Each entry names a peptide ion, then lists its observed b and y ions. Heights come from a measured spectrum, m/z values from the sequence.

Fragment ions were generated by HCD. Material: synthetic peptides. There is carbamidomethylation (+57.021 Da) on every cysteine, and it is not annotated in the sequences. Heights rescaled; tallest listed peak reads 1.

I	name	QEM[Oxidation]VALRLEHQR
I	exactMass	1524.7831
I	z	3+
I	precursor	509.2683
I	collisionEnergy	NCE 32
n,mass,RelativeIntensity,Annotation
1,175.1190,0.09,y1
2,220.6219,0.01,y3++
3,258.1085,0.02,b2
4,303.1775,0.03,y2
5,341.6852,0.01,y5++
6,405.1439,0.01,b3
7,419.7357,0.09,y6++
8,440.2365,0.10,y3
9,476.2778,0.40,y7++
10,511.7963,1.00,y8++
11,561.3306,0.57,y9++
12,569.2791,0.03,y4
13,634.8483,0.22,y10++
14,676.3430,0.01,b11++
15,682.3631,0.04,y5
16,699.3695,0.05,y11++
//

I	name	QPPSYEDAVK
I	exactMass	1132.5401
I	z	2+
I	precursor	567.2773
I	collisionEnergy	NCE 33
n,mass,RelativeIntensity,Annotation
1,147.1128,0.56,y1
2,226.1186,0.18,b2
3,246.1812,0.11,y2
4,317.2183,0.18,y3
5,432.2453,0.12,y4
6,454.7216,0.62,y8++
7,503.2480,0.13,y9++
8,561.2878,0.32,y5
9,724.3512,0.27,y6
10,811.3832,0.34,y7
11,908.4360,1.00,y8
//

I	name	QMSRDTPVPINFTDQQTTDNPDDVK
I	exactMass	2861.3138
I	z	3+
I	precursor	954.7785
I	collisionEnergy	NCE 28
n,mass,RelativeIntensity,Annotation
1,147.1128,0.08,y1
2,246.1812,0.14,y2
3,458.2213,0.06,b8++
4,503.2395,0.05,b4
5,506.7477,0.10,b9++
6,573.2878,0.34,y5
7,687.3308,0.20,y6
8,693.8453,0.06,b12++
9,719.3141,0.12,b6
10,802.3577,0.14,y7
11,903.4054,0.16,y8
12,915.4353,1.00,b8
13,974.4501,0.10,y17++
14,1004.4531,0.27,y9
15,1125.5721,0.16,b10
16,1132.5117,0.08,y10
17,1239.6150,0.11,b11
18,1358.6115,0.10,b24++
19,1375.5972,0.17,y12
20,1476.6449,0.10,y13
//

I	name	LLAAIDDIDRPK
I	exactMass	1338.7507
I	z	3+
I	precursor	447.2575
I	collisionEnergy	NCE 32
n,mass,RelativeIntensity,Annotation
1,147.1128,0.04,y1
2,227.1754,0.23,b2
3,244.1656,0.09,y2
4,298.2125,0.05,b3
5,314.6925,0.03,y5++
6,369.2496,0.03,b4
7,372.2060,0.05,y6++
8,400.2667,0.22,y3
9,429.7194,0.12,y7++
10,486.2614,0.18,y8++
11,515.2936,0.28,y4
12,521.7800,0.15,y9++
13,557.2986,0.22,y10++
14,613.8406,0.04,y11++
15,628.3777,0.27,y5
16,743.4046,0.38,y6
17,858.4316,1.00,y7
18,971.5156,0.25,y8
19,1042.5527,0.09,y9
20,1113.5898,0.01,y10
//

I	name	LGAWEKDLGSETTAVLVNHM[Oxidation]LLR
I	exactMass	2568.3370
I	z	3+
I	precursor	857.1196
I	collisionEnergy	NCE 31
n,mass,RelativeIntensity,Annotation
1,171.1128,0.31,b2
2,175.1190,0.30,y1
3,242.1499,0.18,b3
4,288.2030,0.11,y2
5,343.1870,0.12,b6++
6,343.1943,0.12,y5++
7,400.2158,0.25,y6++
8,401.2871,0.10,y3
9,428.2292,0.16,b4
10,506.2920,0.36,y8++
11,548.3225,0.14,y4
12,555.8262,0.18,y9++
13,557.2719,0.28,b5
14,593.7906,0.16,b11++
15,644.3144,0.20,b12++
16,685.3668,0.33,b6
17,685.3814,0.33,y5
18,694.8383,0.24,b13++
19,730.3568,0.33,b14++
20,779.8910,0.30,b15++
21,799.4243,1.00,y6
22,800.4298,0.65,y14++
23,828.9406,0.23,y15++
24,885.4825,0.26,y16++
25,885.9673,0.18,b17++
26,898.4927,0.90,y7
27,913.4778,0.29,b8
28,942.9887,0.22,b18++
29,942.9960,0.22,y17++
30,970.4993,0.19,b9
31,1007.0435,0.39,y18++
32,1011.5768,0.79,y8
33,1057.5312,0.18,b10
34,1071.5648,0.18,y19++
35,1110.6453,0.47,y9
36,1181.6824,0.12,y10
37,1186.5739,0.24,b11
38,1459.7063,0.12,b14
//

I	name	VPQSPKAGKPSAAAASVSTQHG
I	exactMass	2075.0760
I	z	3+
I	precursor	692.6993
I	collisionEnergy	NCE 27
n,mass,RelativeIntensity,Annotation
1,197.1284,0.26,b2
2,213.0982,1.00,y2
3,325.1870,0.20,b3
4,341.1568,0.10,y3
5,412.2191,0.27,b4
6,442.2045,0.13,y4
7,447.2638,0.13,b9++
8,495.7902,0.11,b10++
9,529.2365,0.48,y5
10,539.3062,0.11,b11++
11,574.8248,0.32,b12++
12,592.2888,0.76,y13++
13,610.3433,0.53,b13++
14,628.3049,0.29,y6
15,637.3668,0.11,b6
16,645.8619,0.60,b14++
17,681.3804,0.86,b15++
18,684.8469,0.11,y15++
19,708.4039,0.08,b7
20,715.3369,0.82,y7
21,720.3655,0.10,y16++
22,724.8964,0.50,b16++
23,765.4254,0.19,b8
24,774.4307,0.22,b17++
25,784.4130,0.09,y17++
26,786.3741,0.92,y8
27,817.9467,0.16,b18++
28,832.9394,0.83,y18++
29,857.4112,0.73,y9
30,868.4705,0.17,b19++
31,876.4554,0.43,y19++
32,893.5203,0.44,b9
33,928.4483,0.42,y10
34,932.4998,0.76,b20++
35,940.4847,0.31,y20++
36,989.0110,0.10,y21++
37,999.4854,0.21,y11
38,1086.5175,0.14,y12
39,1183.5702,0.28,y13
//

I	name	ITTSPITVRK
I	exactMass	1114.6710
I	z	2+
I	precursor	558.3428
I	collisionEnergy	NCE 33
n,mass,RelativeIntensity,Annotation
1,147.1128,0.43,y1
2,215.1390,0.52,b2
3,303.2139,0.03,y2
4,357.2371,0.39,y6++
5,400.7531,0.14,y7++
6,402.2823,0.03,y3
7,451.2769,0.04,y8++
8,500.2715,0.02,b5
9,501.8008,0.09,y9++
10,503.3300,0.22,y4
11,616.4141,0.10,y5
12,713.4669,1.00,y6
13,800.4988,0.45,y7
14,901.5466,0.85,y8
15,969.5728,0.03,b9
16,1002.5942,0.35,y9
//

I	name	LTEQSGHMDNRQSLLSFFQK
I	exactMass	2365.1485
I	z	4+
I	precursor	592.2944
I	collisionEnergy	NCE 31
n,mass,RelativeIntensity,Annotation
1,147.1128,0.26,y1
2,215.1390,0.30,b2
3,275.1714,0.07,y2
4,422.2398,0.05,y3
5,569.3082,0.06,y4
6,584.2946,0.13,y14+++
7,632.3124,0.16,y16+++
8,674.9987,0.13,y17+++
9,684.3751,0.65,y11++
10,718.0129,0.46,y18+++
11,751.6954,1.00,y19+++
12,769.4243,0.21,y6
13,807.4089,0.19,y13++
14,875.9383,0.07,y14++
15,904.4490,0.15,y15++
16,947.9651,0.22,y16++
17,1011.9943,0.07,y17++
//

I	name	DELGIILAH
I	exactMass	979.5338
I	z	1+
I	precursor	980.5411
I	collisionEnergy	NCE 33
n,mass,RelativeIntensity,Annotation
1,156.0768,0.57,y1
2,227.1139,0.48,y2
3,245.0768,0.16,b2
4,340.1979,0.42,y3
5,358.1609,0.17,b3
6,415.1823,1.00,b4
7,453.2820,0.26,y4
8,528.2664,0.73,b5
9,566.3661,0.03,y5
10,641.3505,0.42,b6
11,736.4716,0.07,y7
12,754.4345,0.13,b7
13,825.4716,0.08,b8
//

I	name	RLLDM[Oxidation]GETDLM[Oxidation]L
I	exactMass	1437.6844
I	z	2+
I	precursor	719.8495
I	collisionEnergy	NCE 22
n,mass,RelativeIntensity,Annotation
1,132.1019,0.01,y1
2,270.1924,0.02,b2
3,279.1373,0.52,y2
4,383.2765,0.05,b3
5,392.2214,0.09,y3
6,416.2051,0.01,b7++
7,466.7289,0.01,b8++
8,498.3035,0.04,b4
9,507.2483,0.03,y4
10,524.2424,0.19,b9++
11,580.7844,0.38,b10++
12,608.2960,0.06,y5
13,654.3021,1.00,b11++
14,702.3604,0.02,b6
15,737.3386,0.01,y6
16,794.3600,0.01,y7
17,831.4029,0.11,b7
18,932.4506,0.07,b8
19,941.3954,0.01,y8
20,1047.4775,0.23,b9
21,1056.4224,0.02,y9
22,1160.5616,0.44,b10
23,1169.5065,0.01,y10
24,1307.5970,0.03,b11
//